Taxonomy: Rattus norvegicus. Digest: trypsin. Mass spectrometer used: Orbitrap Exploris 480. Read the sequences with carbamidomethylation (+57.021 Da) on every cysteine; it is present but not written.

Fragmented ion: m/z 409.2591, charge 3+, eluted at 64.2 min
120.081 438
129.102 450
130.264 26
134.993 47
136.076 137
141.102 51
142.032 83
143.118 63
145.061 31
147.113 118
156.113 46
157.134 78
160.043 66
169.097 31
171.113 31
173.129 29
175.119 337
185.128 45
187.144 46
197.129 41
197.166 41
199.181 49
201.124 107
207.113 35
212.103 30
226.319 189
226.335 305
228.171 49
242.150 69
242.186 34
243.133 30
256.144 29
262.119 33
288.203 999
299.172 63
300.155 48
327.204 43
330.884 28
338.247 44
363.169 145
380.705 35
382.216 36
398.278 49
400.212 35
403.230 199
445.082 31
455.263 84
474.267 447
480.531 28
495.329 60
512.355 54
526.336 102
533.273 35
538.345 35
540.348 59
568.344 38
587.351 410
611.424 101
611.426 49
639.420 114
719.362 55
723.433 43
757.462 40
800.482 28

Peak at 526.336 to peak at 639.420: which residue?
Gap 113.084: leucine or isoleucine (L/I), residue mass 113.084.

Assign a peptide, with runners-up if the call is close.
1. VKLQGILADLR: confident

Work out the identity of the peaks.
y1 175.119
y2 288.203
y3 403.230
y4 474.267
y5 587.351
y7 757.462
b2 228.171
b5 526.336
b6 639.420
a6 611.424
int(GI-CO) 143.118
int(LA-CO) 157.134
int(GI) 171.113
int(LA) 185.128
int(LQ) 242.150
int(KL) 242.186
int(LQG) 299.172
int(LAD) 300.155

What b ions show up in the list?
b2, b5 and b6.

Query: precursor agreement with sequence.
Error +0.1 ppm vs. calculated m/z 409.2591.

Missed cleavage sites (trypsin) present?
1 in total, after K2.

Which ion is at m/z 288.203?
The peak at m/z 288.203 is y2: the last 2 residues (LR), charge 1+.